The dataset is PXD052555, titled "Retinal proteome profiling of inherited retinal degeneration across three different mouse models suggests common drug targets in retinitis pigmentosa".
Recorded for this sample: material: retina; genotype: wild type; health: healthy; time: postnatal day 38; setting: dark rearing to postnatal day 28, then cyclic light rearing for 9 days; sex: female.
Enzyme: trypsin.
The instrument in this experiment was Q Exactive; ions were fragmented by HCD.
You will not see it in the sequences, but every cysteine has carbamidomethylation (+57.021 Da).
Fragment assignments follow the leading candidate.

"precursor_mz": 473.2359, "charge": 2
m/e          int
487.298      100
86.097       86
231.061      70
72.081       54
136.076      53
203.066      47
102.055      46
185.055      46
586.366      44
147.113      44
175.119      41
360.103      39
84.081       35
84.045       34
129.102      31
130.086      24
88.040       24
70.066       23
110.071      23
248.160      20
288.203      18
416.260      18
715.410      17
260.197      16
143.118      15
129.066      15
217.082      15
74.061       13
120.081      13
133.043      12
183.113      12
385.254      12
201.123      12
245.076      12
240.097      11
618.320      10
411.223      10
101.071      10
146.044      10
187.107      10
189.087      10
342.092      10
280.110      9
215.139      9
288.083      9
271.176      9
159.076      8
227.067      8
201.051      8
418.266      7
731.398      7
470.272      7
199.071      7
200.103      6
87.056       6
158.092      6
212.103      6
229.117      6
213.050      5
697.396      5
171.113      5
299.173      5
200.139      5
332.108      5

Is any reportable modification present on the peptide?
No, none.

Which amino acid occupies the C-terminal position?
R, arginine.

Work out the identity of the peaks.
487.298 y4
86.097 Imm-L/I
231.061 b2
72.081 Imm-V
203.066 a2
102.055 Imm-E
586.366 y5
175.119 y1
360.103 b3
84.045 Imm-E-H2O
88.040 a1
288.203 y2
416.260 y3
715.410 y6
143.118 int VA-CO
217.082 int DE-CO
201.123 int EV-CO
245.076 int DE
101.071 Imm-Q
342.092 b3-H2O
271.176 y2-NH3
227.067 int DE-H2O
470.272 y4-NH3
200.103 int AQ
158.092 y1-NH3
229.117 int EV
213.050 b2-H2O
697.396 y6-H2O
171.113 int VA
299.173 int VAQ
332.108 a3

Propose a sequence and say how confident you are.
DDEVAQLR, secure, 99%

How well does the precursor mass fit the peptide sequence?
The calculated value is m/z 473.2354, and the resulting error is +1.0 ppm.

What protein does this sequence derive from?
L-lactate dehydrogenase B chain (Ldhb, P16125), residues 311 to 318.